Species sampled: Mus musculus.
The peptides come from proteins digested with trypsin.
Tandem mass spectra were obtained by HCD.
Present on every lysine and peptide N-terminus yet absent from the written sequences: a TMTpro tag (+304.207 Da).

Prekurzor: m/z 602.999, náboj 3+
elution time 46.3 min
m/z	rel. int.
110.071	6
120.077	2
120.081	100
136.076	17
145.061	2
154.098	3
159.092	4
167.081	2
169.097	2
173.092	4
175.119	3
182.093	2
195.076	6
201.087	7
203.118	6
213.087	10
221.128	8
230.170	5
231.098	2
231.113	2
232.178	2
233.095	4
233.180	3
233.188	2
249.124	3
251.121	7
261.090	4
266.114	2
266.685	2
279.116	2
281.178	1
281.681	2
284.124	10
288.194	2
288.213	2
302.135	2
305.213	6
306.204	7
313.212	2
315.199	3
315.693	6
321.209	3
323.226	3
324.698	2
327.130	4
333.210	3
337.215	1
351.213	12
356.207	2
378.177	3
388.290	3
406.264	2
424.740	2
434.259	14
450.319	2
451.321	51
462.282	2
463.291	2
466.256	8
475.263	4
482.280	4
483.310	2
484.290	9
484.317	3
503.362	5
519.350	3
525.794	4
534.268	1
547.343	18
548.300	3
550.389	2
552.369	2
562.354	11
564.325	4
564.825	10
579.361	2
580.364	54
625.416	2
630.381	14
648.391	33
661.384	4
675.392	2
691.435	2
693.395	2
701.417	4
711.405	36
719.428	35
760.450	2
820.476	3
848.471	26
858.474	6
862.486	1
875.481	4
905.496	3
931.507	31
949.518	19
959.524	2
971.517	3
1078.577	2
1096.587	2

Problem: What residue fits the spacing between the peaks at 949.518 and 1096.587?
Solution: The difference is 147.069, which corresponds to phenylalanine (F), residue mass 147.068.

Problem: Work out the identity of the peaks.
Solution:
451.321	y1 +K
580.364	y2 +E
711.405	y3 +M
356.207	y3++
858.474	y4 +F
959.524	y5 +T
434.259	b1 +E
547.343	b2 +I
648.391	b3 +T
719.428	b4 +A
848.471	b5 +E
949.518	b6 +T
1096.587	b7 +F
562.354	y2-H2O
281.681	y2-H2O++
693.395	y3-H2O
630.381	b3-H2O
701.417	b4-H2O
931.507	b6-H2O
1078.577	b7-H2O
406.264	a1
519.350	a2
691.435	a4
820.476	a5
173.092	TA internal
201.087	AE internal
213.087	ET-H2O internal
221.128	TF-CO internal
231.098	ET internal
231.113	TF-H2O internal
233.095	ME-CO internal
249.124	TF internal
251.121	FM-CO internal
261.090	ME internal
279.116	FM internal
284.124	TAE-H2O internal
302.135	TAE internal
120.081	Imm-F
305.213	tag ion

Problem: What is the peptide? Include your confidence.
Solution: EITAETFMEK - confident, 99%